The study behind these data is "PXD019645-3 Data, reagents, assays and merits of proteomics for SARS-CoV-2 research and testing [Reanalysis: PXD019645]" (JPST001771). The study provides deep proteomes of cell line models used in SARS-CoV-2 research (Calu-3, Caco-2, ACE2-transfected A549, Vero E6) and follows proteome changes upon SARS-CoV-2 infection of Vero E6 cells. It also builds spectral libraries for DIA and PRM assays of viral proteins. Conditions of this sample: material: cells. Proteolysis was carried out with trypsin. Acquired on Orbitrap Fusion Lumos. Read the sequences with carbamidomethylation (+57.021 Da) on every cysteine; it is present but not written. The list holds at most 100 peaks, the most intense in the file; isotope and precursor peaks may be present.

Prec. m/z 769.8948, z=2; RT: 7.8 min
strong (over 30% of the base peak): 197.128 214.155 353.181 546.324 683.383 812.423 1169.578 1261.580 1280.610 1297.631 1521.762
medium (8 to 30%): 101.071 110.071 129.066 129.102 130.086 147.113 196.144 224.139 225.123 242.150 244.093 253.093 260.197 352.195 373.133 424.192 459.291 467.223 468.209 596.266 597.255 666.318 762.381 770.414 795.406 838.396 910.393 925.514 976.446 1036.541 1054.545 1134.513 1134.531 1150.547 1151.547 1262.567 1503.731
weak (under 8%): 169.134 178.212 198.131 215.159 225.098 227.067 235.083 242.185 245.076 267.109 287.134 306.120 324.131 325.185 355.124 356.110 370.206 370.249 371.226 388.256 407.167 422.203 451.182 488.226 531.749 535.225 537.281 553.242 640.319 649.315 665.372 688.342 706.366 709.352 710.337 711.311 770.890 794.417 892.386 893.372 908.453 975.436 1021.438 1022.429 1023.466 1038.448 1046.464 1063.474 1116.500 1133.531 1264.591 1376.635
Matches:
1) QLQDEIEHSAQLK (firm, 99%)
Mods: none | Formula: C65H107N19O24 | Share of listed intensity explained: 69% | Cleavages seen: 11 of 12
Annotated peaks: 214.155 [a2] | 1280.610 [y11-NH3] | 683.383 [y6] | 1169.578 [y10] | 812.423 [y7] | 546.324 [y5] | 1261.580 [b11-H2O] | 353.181 [b3-NH3] | 1297.631 [y11] | 925.514 [y8] | 101.071 [a1] | 468.209 [b4-NH3] | 260.197 [y2] | 147.113 [y1] | 242.150 [b2] | 1151.547 [b10] | 1262.567 [b11-NH3] | 1054.545 [y9] | 224.139 [b2-H2O] | 129.102 [y1-H2O] | 597.255 [b5-NH3] | 459.291 [y4] | 1134.513 [b10-NH3] | 838.396 [b7-H2O] | 130.086 [y1-NH3] | 244.093 [internal QD] | 373.133 [internal QDE] | 110.071 [Imm-H] | 424.192 [internal HSAQ] | 225.123 [b2-NH3] | 467.223 [b4-H2O] | 352.195 [b3-H2O] | 976.446 [b8-NH3] | 1036.541 [y9-H2O] | 795.406 [y7-NH3] | 596.266 [b5-H2O] | 245.076 [internal DE] | 794.417 [y7-H2O] | 215.159 [a2 isotope] | 371.226 [y3-NH3] | 225.098 [internal HS] | 640.319 [y11-H2O^2+] | 227.067 [internal DE-H2O] | 388.256 [y3] | 531.749 [b9-H2O^2+] | 370.206 [b3] | 267.109 [internal EH] | 488.226 [b8-H2O^2+] | 355.124 [internal QDE-H2O] | 242.185 [y2-H2O] | 287.134 [internal SAQ] | 710.337 [b6-NH3] | 649.315 [y11^2+] | 709.352 [b6-H2O] | 1133.531 [b10-H2O] | 665.372 [y6-H2O] | 1063.474 [b9-NH3]